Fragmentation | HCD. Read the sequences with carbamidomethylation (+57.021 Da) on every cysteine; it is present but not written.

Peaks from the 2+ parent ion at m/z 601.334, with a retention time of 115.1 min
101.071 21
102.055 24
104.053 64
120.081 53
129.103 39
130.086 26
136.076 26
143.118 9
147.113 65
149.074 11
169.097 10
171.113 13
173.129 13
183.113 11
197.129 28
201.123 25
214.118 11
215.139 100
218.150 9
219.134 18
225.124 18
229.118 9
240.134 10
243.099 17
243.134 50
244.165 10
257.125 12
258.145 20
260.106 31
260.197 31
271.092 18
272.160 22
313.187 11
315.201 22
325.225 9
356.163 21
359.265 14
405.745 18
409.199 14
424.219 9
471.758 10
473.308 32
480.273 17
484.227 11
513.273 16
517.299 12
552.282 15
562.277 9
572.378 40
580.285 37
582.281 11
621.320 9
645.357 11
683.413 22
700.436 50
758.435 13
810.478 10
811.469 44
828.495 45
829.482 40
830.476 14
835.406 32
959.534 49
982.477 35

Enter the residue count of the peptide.
Its length is 10 residues.

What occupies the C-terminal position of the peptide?
K, that is, lysine.

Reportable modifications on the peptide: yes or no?
No, none.

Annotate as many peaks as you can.
147.113 [y1 +K]; 260.197 [y2 +L]; 359.265 [y3 +V]; 473.308 [y4 +N]; 572.378 [y5 +V]; 700.436 [y6 +Q]; 828.495 [y7 +Q]; 959.534 [y8 +M]; 480.273 [y8^2]; 243.134 [b2 +EL]; 129.103 [y1-18]; 130.086 [y1-17]; 683.413 [y6-17]; 811.469 [y7-17]; 471.758 [y8-17^2]; 225.124 [b2-18]; 356.163 [b3-18]; 484.227 [b4-18]; 102.055 [a1]; 215.139 [a2]; 214.118 [VN internal]; 257.125 [QQ internal]; 260.106 [MQ internal]; 313.187 [VNV internal]; 101.071 [imm(Q)]; 104.053 [imm(M)]

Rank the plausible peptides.
ELMQQVNVLK
Estimated confidence: 0.99

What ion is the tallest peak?
m/z 215.139 corresponds to a2, i.e. the first 2 residues (EL), charge 1+, minus CO.

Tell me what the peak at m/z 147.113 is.
m/z 147.113, ion y1, the last residue (K), charge 1+.

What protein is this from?
Microtubule-associated protein RP/EB family member 1 (MAPRE1, Q15691), residues 195 to 204.